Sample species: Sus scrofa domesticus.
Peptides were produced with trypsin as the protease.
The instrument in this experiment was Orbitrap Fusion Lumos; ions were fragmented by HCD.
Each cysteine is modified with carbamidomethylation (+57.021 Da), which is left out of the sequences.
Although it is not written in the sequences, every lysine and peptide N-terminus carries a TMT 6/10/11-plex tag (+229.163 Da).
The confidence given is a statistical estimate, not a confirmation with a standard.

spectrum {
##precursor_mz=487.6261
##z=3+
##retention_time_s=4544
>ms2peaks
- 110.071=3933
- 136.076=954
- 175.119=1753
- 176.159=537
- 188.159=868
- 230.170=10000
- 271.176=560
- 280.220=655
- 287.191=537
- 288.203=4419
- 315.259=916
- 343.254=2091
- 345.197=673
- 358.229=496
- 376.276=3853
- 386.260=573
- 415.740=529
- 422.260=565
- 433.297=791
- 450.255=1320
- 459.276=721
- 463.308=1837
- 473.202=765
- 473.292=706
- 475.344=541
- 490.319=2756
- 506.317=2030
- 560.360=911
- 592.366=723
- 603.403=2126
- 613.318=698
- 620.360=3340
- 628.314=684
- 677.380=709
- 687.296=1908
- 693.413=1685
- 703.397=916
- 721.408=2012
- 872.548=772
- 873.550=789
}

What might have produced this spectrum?
- LYNTHLNK | 99%

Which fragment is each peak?
230.17	cleaved tag
110.07	Imm-H
376.28	y1
620.36	b3
490.32	y2
603.40	y3
343.25	b1
506.32	b2
721.41	b4
693.41	a4
136.08	Imm-Y
315.26	a1
703.40	b4-H2O
592.37	a3
473.29	y2-NH3